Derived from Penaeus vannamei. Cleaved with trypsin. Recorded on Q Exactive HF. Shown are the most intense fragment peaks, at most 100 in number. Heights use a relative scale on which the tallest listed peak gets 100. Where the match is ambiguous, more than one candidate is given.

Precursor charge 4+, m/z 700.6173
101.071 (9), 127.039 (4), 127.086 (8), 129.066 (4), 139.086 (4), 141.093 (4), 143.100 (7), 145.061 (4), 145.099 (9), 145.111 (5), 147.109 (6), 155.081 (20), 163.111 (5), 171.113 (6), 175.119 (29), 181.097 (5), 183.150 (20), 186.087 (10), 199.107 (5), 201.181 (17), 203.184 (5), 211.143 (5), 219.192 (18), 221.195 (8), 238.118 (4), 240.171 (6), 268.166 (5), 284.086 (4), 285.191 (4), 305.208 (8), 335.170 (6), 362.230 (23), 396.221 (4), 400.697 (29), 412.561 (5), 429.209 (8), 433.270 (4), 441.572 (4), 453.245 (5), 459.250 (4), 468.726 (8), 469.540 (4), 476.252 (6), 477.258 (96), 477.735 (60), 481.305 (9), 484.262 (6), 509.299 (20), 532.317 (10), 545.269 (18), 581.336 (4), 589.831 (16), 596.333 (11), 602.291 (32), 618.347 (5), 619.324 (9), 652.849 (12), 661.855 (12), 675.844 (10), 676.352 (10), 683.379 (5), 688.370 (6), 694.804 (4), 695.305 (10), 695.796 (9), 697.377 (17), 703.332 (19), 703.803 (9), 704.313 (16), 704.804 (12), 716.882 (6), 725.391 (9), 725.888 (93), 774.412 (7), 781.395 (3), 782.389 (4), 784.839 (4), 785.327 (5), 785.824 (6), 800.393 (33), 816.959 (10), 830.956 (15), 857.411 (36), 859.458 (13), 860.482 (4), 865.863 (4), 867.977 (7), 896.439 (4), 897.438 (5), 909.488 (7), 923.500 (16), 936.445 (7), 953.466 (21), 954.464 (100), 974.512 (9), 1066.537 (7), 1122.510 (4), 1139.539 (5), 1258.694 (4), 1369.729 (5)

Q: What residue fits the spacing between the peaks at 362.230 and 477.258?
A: Difference 115.028, in line with aspartate (D) (residue mass 115.027).

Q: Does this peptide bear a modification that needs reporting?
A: Yes (an iTRAQ 8-plex tag on the N-terminus and an iTRAQ 8-plex tag on K5).

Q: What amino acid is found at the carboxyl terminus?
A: Arginine, symbol R.

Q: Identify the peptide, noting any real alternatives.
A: [+304.2054]-GDPGK[+304.2054]DGSAGPIGQPGPTGPSGER (confidence 99%)

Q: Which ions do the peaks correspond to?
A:
mz,ion
101.071,Q immonium
127.086,internal PG-CO
129.066,internal AG
145.061,internal GS
155.081,internal PG
171.113,internal IG
175.119,y1
181.097,y3(2+)
183.150,internal PI-CO
186.087,internal GQ
199.107,internal PT
211.143,internal PI
268.166,internal GPI
362.230,b1
396.221,internal PIGQ
400.697,y8(2+)
429.209,y9(2+)
459.250,b2-H2O
468.726,y10-H2O(2+)
477.258,b2
477.735,y10(2+)
532.317,b5(2+)
545.269,y5
589.831,b6(2+)
602.291,y6
618.347,b7(2+)
652.849,b8-H2O(2+)
661.855,b8(2+)
688.370,b9-H2O(2+)
697.377,b9(2+)
703.332,y7
716.882,b10-H2O(2+)
725.888,b10(2+)
774.412,b11(2+)
782.389,y8-H2O
800.393,y8
830.956,b12(2+)
857.411,y9
859.458,b13(2+)
923.500,b14(2+)
936.445,y10-H2O
954.464,y10
1122.510,y12-NH3
1139.539,y12

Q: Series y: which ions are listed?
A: y1, y3, y5, y6, y7, y8, y9, y10 and y12.

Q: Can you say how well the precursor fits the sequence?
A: From the calculated m/z, 700.6175, an error of -0.3 ppm follows.